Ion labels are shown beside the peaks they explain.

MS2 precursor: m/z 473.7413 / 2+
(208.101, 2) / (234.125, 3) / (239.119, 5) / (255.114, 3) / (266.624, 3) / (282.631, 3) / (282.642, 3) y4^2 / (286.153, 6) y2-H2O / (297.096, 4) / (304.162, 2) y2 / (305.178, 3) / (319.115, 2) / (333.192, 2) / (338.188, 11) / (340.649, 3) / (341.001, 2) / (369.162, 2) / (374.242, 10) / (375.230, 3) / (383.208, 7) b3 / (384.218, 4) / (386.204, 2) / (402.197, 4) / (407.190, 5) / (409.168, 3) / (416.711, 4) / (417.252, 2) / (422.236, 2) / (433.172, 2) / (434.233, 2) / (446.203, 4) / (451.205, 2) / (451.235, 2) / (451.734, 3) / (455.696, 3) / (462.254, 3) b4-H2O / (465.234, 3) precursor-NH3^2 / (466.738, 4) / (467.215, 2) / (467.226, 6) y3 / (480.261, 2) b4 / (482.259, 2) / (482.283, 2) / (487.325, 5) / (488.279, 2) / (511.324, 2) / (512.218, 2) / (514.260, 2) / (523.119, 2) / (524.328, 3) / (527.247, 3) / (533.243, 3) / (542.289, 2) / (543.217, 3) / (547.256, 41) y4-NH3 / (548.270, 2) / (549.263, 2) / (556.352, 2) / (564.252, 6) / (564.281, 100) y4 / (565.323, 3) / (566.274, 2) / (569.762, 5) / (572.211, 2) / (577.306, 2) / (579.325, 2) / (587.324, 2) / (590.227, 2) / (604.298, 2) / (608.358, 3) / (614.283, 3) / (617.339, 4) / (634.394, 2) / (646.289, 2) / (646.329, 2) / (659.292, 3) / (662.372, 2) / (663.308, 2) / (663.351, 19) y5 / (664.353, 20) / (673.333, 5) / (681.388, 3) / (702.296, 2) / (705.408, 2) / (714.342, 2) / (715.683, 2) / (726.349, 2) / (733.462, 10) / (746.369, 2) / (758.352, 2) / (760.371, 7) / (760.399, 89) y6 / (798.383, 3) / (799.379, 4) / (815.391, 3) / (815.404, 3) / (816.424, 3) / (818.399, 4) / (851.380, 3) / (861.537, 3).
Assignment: WPVPYER
ID confidence: 0.95
Alternative assignments: none
Mods: none | Molecular formula: C46H63N11O11 | Theoretical neutral mass: 945.4709 Da | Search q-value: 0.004 | Neutral mass: 945.468 Da | Termini: one end was not made by the enzyme

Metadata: Sample organism: Adineta vaga. Sample conditions: material: whole animal soluble protein extract. Proteins were cut into peptides with trypsin. MS used: timsTOF Pro.